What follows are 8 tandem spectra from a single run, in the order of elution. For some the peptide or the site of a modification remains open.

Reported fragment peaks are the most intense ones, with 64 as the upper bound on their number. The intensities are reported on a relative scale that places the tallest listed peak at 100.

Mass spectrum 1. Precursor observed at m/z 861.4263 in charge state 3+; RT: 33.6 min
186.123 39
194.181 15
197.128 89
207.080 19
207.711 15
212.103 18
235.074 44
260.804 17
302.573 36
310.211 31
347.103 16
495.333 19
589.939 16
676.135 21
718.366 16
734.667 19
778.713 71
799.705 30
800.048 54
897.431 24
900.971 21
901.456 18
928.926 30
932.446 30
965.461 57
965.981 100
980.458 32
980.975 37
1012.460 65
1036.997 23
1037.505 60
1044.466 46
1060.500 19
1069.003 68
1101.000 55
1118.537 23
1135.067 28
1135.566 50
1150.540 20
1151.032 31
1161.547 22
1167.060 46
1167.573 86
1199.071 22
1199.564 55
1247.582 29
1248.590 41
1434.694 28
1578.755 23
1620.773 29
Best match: GKPVIC(cam)ATQM(ox)LESM(ox)TYNPRPTR
Probability correct: 90%
Modifications: carbamidomethylation on C6, oxidation on M10 and oxidation on M14
Chemical formula: C108H180N32O35S3
Precursor error: +4.6 ppm
Backbone bonds with an ion: 6 of 21
Assigned peaks: 1069.003 (y18-CH4SO++) | 1012.460 (y17-CH4SO++) | 1199.564 (y20++ isotope) | 1101.000 (y18++) | 1044.466 (y17++) | 186.123 (b2+) | 1151.032 (y19++ isotope) | 928.926 (y15++) | 1578.755 (b14+) | 1118.537 (y19-CH4SO++) | 1199.071 (y20++) | 1150.540 (y19++) | 495.333 (b5+)

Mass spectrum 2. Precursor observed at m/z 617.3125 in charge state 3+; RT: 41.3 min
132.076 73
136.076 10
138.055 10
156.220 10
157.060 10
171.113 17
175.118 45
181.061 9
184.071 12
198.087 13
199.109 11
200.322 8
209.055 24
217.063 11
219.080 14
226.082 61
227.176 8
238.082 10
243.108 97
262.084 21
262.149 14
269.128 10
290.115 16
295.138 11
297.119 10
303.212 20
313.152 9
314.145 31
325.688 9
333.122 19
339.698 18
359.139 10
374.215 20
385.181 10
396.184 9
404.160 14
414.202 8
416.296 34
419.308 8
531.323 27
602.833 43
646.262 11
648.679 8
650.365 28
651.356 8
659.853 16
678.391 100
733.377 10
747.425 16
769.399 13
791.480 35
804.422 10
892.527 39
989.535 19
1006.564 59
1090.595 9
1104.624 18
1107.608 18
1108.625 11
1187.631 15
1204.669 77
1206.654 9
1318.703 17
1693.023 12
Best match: NQAAM(ox)NPTNTIFDIKR
Probability correct: 99%
Modifications: oxidation on M5
Chemical formula: C78H128N24O26S
Precursor error: +0.2 ppm
Backbone bonds with an ion: 14 of 15
Assigned peaks: 678.391 (y5+) | 243.108 (b2+) | 1204.669 (y10+) | 226.082 (b2-NH3+) | 1006.564 (y8+) | 175.118 (y1+) | 602.833 (y10++) | 892.527 (y7+) | 791.480 (y6+) | 416.296 (y3+) | 314.145 (b3+) | 531.323 (y4+) | 262.084 (int. M(ox)N) | 303.212 (y2+) | 333.122 (int. AM(ox)N) | 989.535 (y8-NH3+) | 339.698 (y5++) | 1107.608 (y9+) | 171.113 (int. PT-CO) | 1318.703 (y11+) | 659.853 (y11++) | 290.115 (int. AAM(ox)) | 1187.631 (y10-NH3+) | 219.080 (int. AM(ox)) | 404.160 (int. AAM(ox)N) | 199.109 (int. PT) | 295.138 (int. NPT-H2O) | 646.262 (b6+) | 297.119 (b3-NH3+) | 359.139 (int. M(ox)NP) | 385.181 (b4+) | 733.377 (y12++) | 804.422 (y14++) | 1090.595 (y9-NH3+) | 313.152 (int. NPT)

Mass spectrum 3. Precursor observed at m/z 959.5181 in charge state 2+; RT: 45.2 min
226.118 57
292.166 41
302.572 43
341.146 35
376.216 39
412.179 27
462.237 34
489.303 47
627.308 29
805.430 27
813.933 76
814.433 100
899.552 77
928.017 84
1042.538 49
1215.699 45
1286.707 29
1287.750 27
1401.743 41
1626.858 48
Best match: YKPQDATTNPSLILAASK
Probability correct: 90%
Modifications: none
Chemical formula: C85H140N22O28
Precursor error: +0.5 ppm
Backbone bonds with an ion: 7 of 17
Assigned peaks: 814.433 (y16++ isotope) | 899.552 (y9+) | 813.933 (y16++) | 226.118 (int. PQ) | 1626.858 (y16+) | 489.303 (y5+) | 1215.699 (y12+) | 1401.743 (y14+) | 292.166 (b2+) | 376.216 (y4+) | 341.146 (int. PQD) | 1286.707 (y13+) | 412.179 (int. PQDA) | 805.430 (y16-NH3++)

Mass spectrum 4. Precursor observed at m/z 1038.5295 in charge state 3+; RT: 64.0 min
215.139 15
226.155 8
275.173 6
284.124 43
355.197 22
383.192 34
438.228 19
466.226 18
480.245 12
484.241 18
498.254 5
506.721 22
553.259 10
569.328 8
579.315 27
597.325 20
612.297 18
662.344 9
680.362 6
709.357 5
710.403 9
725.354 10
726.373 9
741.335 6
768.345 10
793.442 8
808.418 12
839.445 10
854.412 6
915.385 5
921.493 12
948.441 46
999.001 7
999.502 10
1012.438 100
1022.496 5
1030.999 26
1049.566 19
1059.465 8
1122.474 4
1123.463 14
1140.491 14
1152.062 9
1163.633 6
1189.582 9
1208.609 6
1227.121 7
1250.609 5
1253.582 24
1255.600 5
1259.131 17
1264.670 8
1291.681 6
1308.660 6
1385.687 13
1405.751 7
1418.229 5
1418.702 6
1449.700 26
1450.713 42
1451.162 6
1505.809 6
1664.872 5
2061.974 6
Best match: TLPDAVTIIEPKEEQPVLQPM(ox)SQDYGAK
Probability correct: 99%
Modifications: oxidation on M21
Chemical formula: C137H221N33O47S
Precursor error: +0.9 ppm
Backbone bonds with an ion: 15 of 27
Assigned peaks: 1012.438 (y9+) | 948.441 (y9-CH4SO+) | 284.124 (int. PDA) | 1450.713 (y13+ isotope) | 383.192 (int. PDAV) | 579.315 (b6-H2O+) | 1030.999 (y18++) | 1449.700 (y13+) | 1253.582 (y11+) | 355.197 (int. EPK) | 506.721 (y9++) | 597.325 (b6+) | 438.228 (y4+) | 612.297 (int. PKEEQ) | 484.241 (int. EPKE) | 1259.131 (y22++) | 215.139 (b2+) | 1140.491 (y10+) | 1123.463 (y10-NH3+) | 480.245 (b5-H2O+) | 999.502 (y18-CH4SO++ isotope) | 768.345 (y7+) | 725.354 (y13++) | 553.259 (y5+) | 1189.582 (y11-CH4SO+) | 1152.062 (y20++) | 226.155 (int. PK) | 793.442 (b8-H2O+) | 569.328 (a6+) | 999.001 (y18-CH4SO++) | 1227.121 (y22-CH4SO++) | 275.173 (y3+) | 680.362 (b7-H2O+) | 1308.660 (y23++) | 1208.609 (y21++) | 1022.496 (y18-NH3++) | 1664.872 (b15+) | 1250.609 (y22-NH3++) | 915.385 (y8+) | 498.254 (b5+) | 1122.474 (y10-H2O+)

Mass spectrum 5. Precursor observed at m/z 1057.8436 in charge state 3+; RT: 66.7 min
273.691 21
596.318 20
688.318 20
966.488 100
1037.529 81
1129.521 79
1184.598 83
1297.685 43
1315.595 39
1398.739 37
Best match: SREPEC(cam)VSLAWSADGQTLFAGYTDNKIR
Probability correct: 90%
Modifications: carbamidomethylation on C6
Chemical formula: C137H211N39O46S
Precursor error: -0.0 ppm
Backbone bonds with an ion: 7 of 27
Assigned peaks: 966.488 (y8+) | 1184.598 (y10+) | 1037.529 (y9+) | 1129.521 (b10+) | 1297.685 (y11+) | 1315.595 (b11+) | 1398.739 (y12+)

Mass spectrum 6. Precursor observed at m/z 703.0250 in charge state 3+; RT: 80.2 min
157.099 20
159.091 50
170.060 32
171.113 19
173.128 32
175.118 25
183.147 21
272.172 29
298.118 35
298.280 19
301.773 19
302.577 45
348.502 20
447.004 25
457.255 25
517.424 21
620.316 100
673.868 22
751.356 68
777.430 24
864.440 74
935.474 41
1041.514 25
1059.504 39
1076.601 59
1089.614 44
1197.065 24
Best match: VASIGPGGSFGELALMYNAPR
Probability correct: 90%
Modifications: none
Chemical formula: C94H147N25O28S
Precursor error: -1.7 ppm
Backbone bonds with an ion: 9 of 20
Assigned peaks: 620.316 (y5+) | 864.440 (y7+) | 751.356 (y6+) | 935.474 (y8+) | 1059.504 (b12+) | 272.172 (y2+) | 457.255 (y4+) | 175.118 (y1+) | 1041.514 (b12-H2O+) | 171.113 (b2+)

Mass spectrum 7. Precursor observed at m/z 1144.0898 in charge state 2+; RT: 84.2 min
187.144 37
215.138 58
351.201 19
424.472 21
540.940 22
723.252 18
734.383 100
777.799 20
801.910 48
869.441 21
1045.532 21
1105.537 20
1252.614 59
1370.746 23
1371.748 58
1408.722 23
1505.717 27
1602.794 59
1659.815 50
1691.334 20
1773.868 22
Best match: TILWNGPPGVFELEPFANGTK
Probability correct: 90%
Modifications: none
Chemical formula: C108H159N25O30
Precursor error: -1.5 ppm
Backbone bonds with an ion: 8 of 20
Assigned peaks: 734.383 (y7+) | 1252.614 (y11+) | 1602.794 (y15+) | 215.138 (b2+) | 1659.815 (y16+) | 801.910 (y15++) | 187.144 (a2+) | 1408.722 (y13+) | 1773.868 (y17+) | 1105.537 (y10+) | 351.201 (int. PPGV)

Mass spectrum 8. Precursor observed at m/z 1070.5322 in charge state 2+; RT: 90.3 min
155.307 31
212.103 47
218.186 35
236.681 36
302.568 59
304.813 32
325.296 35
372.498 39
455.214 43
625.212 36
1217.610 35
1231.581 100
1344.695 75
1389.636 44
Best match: NPDLENLLFDEFFNTAIK
Probability correct: 60%
Assigned peaks: 1231.581 (y10+) | 1344.695 (y11+) | 212.103 (b2+) | 455.214 (int. PDLE)

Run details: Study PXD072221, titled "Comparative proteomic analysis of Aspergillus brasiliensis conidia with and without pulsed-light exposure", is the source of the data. Sample source (organism): Aspergillus brasiliensis CBS 101740. Sample details: strain: CBS 101740; material: conidia; treatment: pulsed light; dose: 1.24 J/cm2. Digested with trypsin. Spectra from Q Exactive HF.